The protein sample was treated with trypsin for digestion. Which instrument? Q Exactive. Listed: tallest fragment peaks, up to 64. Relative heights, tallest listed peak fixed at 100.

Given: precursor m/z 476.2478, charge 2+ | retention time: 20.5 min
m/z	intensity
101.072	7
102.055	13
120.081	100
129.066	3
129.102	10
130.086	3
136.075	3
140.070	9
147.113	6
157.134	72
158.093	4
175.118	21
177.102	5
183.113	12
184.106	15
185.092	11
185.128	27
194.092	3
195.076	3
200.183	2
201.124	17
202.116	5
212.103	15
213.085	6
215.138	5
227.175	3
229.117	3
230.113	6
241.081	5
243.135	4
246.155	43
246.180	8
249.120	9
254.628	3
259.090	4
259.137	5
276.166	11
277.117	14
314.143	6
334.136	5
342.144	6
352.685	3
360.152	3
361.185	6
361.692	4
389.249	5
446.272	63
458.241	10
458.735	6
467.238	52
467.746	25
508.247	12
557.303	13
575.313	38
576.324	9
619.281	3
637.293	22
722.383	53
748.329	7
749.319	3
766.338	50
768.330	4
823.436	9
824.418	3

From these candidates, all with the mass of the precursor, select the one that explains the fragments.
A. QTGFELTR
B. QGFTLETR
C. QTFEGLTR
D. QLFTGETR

(C)
Matched b and y ions stand at 7 for A, 3 for B, 9 for C and 3 for D.

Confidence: very strong, 99%
Ion assignments: 101.07 a1 | 102.06 E immonium | 120.08 F immonium | 158.09 y1-NH3 | 175.12 y1 | 202.12 a2 | 212.10 b2-H2O | 213.09 b2-NH3 | 215.14 int(LT) | 230.11 b2 | 249.12 int(TF) | 259.14 y2-NH3 | 276.17 y2 | 277.12 int(FE) | 334.14 int(FEG) | 352.69 y6-H2O++ | 360.15 b3-NH3 | 361.69 y6++ | 389.25 y3 | 446.27 y4 | 467.24 precursor-H2O++ | 557.30 y5-H2O | 575.31 y5 | 722.38 y6 | 823.44 y7
Another precursor seems to contribute: ALEEFDAR/2 at m/z 475.73, with 185.13 b2 | 246.16 y2 | 361.19 y3 | 508.25 y4 | 637.29 y5 | 766.34 y6